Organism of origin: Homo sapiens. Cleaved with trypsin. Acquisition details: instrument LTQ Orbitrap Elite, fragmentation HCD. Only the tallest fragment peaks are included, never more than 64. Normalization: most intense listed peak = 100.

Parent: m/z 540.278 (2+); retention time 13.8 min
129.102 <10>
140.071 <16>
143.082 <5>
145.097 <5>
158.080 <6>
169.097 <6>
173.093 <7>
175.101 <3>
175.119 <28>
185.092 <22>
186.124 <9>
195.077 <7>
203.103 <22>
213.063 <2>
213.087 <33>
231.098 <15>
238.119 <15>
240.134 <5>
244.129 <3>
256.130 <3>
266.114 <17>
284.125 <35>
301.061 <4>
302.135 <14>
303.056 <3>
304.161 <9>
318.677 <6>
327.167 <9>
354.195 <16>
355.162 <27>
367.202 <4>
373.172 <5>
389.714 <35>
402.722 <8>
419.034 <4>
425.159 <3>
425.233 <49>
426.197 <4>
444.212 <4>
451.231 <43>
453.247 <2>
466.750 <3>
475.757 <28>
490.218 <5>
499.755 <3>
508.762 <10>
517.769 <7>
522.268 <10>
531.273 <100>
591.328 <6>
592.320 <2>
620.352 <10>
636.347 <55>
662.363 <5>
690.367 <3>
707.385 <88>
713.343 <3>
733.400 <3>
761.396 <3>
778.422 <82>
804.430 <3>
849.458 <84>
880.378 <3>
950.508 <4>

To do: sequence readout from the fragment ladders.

Since the precursor at m/z 540.278 has charge 2+, its neutral mass is 1078.541 Da.

y series, read from the C-terminus, beginning at water plus a proton (19.018):
y1 175.119: +156.101 = R
y2 304.161: +129.042 = E
y3 451.231: +147.070 = F
y4 636.347: +185.116 = K(+57.02)
y5 707.385: +71.038 = A
y6 778.422: +71.037 = A
y7 849.458: +71.036 = A
y8 950.508: +101.050 = T
Gap from the last y ion to MH+: 129.04 = E

b series | from N-terminus | start H+ (1.007):
b2 231.098: +230.091 = a gap that fits E + T, or M + V (order open)
b3 302.135: +71.037 = A
b4 373.172: +71.037 = A
b5 444.212: +71.040 = A

ETAAAK[Carbamidomethyl]FER matches; calculated mass 1078.541 Da.

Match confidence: 90%
Interpreted peaks: 175.12 y1 | 304.16 y2 | 451.23 y3 | 636.35 y4 | 318.68 y4 2+ | 707.39 y5 | 354.20 y5 2+ | 778.42 y6 | 389.71 y6 2+ | 849.46 y7 | 425.23 y7 2+ | 950.51 y8 | 475.76 y8 2+ | 231.10 b2 | 302.14 b3 | 373.17 b4 | 444.21 b5 | 761.40 y6-NH3 | 466.75 y8-H2O 2+ | 213.09 b2-H2O | 284.13 b3-H2O | 355.16 b4-H2O | 426.20 b5-H2O | 203.10 a2 | 531.27 p-H2O 2+ | 143.08 int(AA) | 145.10 int(TA-CO) | 173.09 int(TA) | 244.13 int(TAA)